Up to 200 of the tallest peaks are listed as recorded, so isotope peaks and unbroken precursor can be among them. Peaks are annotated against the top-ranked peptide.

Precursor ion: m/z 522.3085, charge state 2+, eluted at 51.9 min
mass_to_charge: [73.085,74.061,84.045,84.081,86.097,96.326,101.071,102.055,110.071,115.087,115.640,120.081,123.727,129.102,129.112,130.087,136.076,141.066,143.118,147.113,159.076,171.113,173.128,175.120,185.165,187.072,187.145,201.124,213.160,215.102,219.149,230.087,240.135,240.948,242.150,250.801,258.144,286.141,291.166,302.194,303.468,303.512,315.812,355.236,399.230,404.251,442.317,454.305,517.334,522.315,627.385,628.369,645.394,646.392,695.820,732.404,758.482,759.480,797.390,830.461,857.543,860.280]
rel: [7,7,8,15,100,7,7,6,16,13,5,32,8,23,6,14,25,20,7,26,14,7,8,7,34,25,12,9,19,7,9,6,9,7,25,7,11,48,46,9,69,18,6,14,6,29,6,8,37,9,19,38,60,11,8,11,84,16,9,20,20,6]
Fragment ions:
ion	m/z
y1	147.11
y3	291.17
y4	404.25
y5	517.33
y6	645.39
y7	758.48
y8	857.54
b2	187.07
b3	286.14
y1-H2O	129.10
y1-NH3	130.09
y6-H2O	627.39
y6-NH3	628.37
a2	159.08
a3	258.14
int IG-CO	143.12
int IG	171.11
int VL-CO	185.17
int VL	213.16
int DV	215.10
int LQ	242.15
int LQL	355.24
int VLQL	454.31
imm. Q-NH3	84.05
imm. K-NH3	84.08
imm. L/I	86.10
imm. Q	101.07
y6 iso1	646.39
y7 iso1	759.48
Peptide candidates: {"ADVLQLIGSK": "very high"}
Modifications: none | Chemical formula: C46H82N12O15 | Source protein: rRNA N(6)-adenosine-methyltransferase Mettl5 (Mettl5, Q8MSW4) | Observed mass: 1042.602 Da | Residues whose order the peaks leave open: A1-D2, G8-S9

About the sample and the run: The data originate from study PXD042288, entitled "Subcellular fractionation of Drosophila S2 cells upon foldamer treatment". The sample was taken from Drosophila melanogaster. The sample: material: cultured cells; medium: Schneider's Drosophila medium; time: 48 h. The digestion used trypsin. The instrument was Q Exactive HF, and the fragmentation method was HCD.